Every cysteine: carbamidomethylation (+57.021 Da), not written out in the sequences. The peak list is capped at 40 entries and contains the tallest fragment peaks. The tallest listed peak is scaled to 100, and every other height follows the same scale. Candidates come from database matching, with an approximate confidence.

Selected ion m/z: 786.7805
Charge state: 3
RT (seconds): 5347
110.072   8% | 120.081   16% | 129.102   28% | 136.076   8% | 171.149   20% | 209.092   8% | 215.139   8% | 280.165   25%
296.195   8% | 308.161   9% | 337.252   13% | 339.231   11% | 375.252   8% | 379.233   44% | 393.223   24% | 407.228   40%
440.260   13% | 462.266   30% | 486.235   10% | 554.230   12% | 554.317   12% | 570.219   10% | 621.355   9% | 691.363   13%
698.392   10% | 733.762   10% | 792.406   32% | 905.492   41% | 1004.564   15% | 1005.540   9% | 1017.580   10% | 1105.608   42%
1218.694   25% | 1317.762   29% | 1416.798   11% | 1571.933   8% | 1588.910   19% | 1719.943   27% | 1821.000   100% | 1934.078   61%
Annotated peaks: 440.260 = y(4)+, 691.363 = y(6)+, 792.406 = y(7)+, 905.492 = y(8)+, 1004.564 = y(9)+, 1105.608 = y(10)+, 1218.694 = y(11)+, 1317.762 = y(12)+, 1588.910 = y(15)+, 1719.943 = y(16)+, 1821.000 = y(17)+, 1934.078 = y(18)+, 209.092 = b(2)-H2O+, 308.161 = b(3)-H2O+, 407.228 = b(4)-H2O+, 621.355 = b(6)-H2O+, 215.139 = internal IT, 296.195 = internal PVV, 110.072 = imm. H
Potential peptides: {"EPVVITMATVVLTVLTHNPAPR": 0.99}
PTMs: none; Molecular formula: C106H180N28O30S; Calculated monoisotopic mass: 2357.3141 Da; Matched intensity: 61%; Bonds covered: 12 of 21; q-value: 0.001; Source protein: Tapasin (Tapbp, Q9R233); Location: 151-172; Protein's organism: Mus musculus; Precursor neutral mass: 2357.320 Da

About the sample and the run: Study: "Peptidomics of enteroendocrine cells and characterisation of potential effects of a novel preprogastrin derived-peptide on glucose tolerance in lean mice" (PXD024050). The sample was obtained from Mus musculus. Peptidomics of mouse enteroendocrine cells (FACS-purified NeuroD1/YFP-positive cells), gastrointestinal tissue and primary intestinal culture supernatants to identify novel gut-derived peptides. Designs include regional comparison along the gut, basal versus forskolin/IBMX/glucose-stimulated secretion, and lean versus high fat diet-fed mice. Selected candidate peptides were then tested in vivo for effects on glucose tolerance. Digestion: none; peptides measured without protease treatment. Mass spectrometer used: Q Exactive.